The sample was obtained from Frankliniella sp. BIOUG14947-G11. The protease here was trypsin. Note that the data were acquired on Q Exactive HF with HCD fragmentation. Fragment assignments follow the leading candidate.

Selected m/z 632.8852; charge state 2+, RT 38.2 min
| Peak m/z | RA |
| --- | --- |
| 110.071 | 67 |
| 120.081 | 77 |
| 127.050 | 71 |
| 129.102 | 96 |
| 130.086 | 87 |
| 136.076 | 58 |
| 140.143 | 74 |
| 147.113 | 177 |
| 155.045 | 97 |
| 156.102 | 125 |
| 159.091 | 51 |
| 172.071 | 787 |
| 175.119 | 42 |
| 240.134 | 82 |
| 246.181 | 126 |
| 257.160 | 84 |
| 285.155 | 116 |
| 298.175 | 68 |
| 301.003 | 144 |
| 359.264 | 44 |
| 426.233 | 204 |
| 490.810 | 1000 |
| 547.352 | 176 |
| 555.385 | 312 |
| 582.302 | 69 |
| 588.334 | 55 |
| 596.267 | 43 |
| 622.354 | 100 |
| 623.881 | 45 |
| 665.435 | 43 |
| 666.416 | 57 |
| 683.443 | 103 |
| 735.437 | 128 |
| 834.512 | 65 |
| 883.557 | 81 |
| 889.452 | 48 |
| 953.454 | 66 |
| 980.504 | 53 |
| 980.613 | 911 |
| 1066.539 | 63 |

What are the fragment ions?
147.113	y1 +K
246.181	y2 +V
359.264	y3 +I
555.385	y5 +PV
683.443	y6 +Q
883.557	y7 +K[+72.0211]
980.613	y8 +P
490.810	y8^2
547.352	y9^2 +L
172.071	b2 +GN
285.155	b3 +L
129.102	y1-18
130.086	y1-17
666.416	y6-17
155.045	b2-17
257.160	a3
623.881	p-18^2
298.175	internal PK[+72.0211]
426.233	internal PK[+72.0211]Q
622.354	internal PK[+72.0211]QPV
735.437	internal PK[+72.0211]QPVI

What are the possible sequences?
1. GNLPK[+72.0211]QPVIVK [highly likely]

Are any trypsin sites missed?
The peptide contains none.

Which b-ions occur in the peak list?
b2 and b3.

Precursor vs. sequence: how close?
The computed m/z is 632.8848; the error is therefore +0.6 ppm.

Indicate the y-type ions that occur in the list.
y1, y2, y3, y5, y6, y7, y8 and y9.